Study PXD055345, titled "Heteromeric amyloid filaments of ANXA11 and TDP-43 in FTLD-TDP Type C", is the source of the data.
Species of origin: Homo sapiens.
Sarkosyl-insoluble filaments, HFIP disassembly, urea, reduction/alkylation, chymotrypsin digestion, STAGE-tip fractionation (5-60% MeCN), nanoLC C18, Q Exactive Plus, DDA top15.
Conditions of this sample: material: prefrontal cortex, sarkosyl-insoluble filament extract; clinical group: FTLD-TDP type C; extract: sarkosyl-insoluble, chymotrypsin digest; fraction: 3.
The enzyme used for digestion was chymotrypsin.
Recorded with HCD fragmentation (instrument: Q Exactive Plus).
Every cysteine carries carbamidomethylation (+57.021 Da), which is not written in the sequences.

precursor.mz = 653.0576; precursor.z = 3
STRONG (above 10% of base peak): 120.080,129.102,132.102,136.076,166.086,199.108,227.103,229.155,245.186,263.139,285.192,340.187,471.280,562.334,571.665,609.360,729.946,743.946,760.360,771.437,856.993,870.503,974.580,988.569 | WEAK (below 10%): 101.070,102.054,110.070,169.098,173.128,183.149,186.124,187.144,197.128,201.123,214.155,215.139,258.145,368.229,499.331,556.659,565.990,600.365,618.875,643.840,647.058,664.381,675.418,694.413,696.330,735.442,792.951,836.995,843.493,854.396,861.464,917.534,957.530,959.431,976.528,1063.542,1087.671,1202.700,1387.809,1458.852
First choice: KGVTIASGGVLPRIHPELL (prob. 99%)
PTMs: none | Intensity explained: 38% | From protein: Core histone macro-H2A.2 (MACROH2A2, Q9P0M6) | Protein positions: 96-114 | Species: Homo sapiens | Precursor neutral mass: 1956.151 Da | Stretches of unproven order: K1-G2, T4-I5, S7-G9, P12-R13, P16-E17
Peak assignments:
102.05 imm E
110.07 imm H
132.10 y1
169.10 b2-NH3
186.12 b2
245.19 y2
258.15 internal-GVT
285.19 b3
340.19 internal-PEL
368.23 b4-H2O
471.28 y4
618.88 b13++
647.06 prec-H2O+++
675.42 b14++
694.41 y13++
735.44 b15-NH3++
743.95 b15++
771.44 b9
837.00 y16++
856.99 b17++
870.50 b10
974.58 y8
1087.67 y9
1387.81 y13
1458.85 y14